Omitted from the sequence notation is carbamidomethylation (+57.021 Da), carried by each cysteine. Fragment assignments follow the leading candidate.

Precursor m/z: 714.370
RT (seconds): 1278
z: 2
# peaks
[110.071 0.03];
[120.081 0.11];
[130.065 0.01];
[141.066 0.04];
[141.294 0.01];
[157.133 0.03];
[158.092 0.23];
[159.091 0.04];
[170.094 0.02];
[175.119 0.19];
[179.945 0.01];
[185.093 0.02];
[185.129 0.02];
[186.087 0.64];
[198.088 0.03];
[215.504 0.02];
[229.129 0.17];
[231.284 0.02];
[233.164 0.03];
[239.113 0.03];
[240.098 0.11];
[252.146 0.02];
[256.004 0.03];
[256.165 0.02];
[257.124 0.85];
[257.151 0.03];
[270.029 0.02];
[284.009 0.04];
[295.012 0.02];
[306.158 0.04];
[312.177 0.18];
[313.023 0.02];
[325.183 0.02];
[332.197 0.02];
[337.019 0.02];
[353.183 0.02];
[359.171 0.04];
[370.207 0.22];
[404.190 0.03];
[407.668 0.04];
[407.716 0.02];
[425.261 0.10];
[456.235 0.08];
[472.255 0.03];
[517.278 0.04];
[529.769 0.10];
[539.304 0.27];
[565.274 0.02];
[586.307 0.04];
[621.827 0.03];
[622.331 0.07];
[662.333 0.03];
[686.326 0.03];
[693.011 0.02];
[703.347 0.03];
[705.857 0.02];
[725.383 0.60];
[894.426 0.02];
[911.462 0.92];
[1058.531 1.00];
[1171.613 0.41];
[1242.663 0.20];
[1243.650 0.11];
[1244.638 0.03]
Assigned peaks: 175.12 -> y1 +R, 312.18 -> y2 +H, 425.26 -> y3 +L, 539.30 -> y4 +N, 725.38 -> y5 +W, 911.46 -> y6 +W, 456.24 -> y6^2, 1058.53 -> y7 +F, 529.77 -> y7^2, 1171.61 -> y8 +L, 586.31 -> y8^2, 1242.66 -> y9 +A, 621.83 -> y9^2, 186.09 -> b2 +NA, 257.12 -> b3 +A, 370.21 -> b4 +L, 517.28 -> b5 +F, 239.11 -> b3-18, 240.10 -> b3-17, 353.18 -> b4-17, 686.33 -> b6-17, 158.09 -> a2, 229.13 -> a3, 705.86 -> prec-17^2, 157.13 -> int(AL-28), 185.13 -> int(AL), 256.17 -> int(AAL), 332.20 -> int(ALF), 110.07 -> imm. H, 120.08 -> imm. F, 159.09 -> imm. W
Interpretation: NAALFWWNLHR 99%
Modifications: none
Explained intensity: 88%
Species: Homo sapiens
Observed mass: 1426.725 Da
Stretches of unproven order: N1-A2

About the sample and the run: Derived from Homo sapiens. Peptides were generated by digestion with trypsin. Fragmentation = HCD.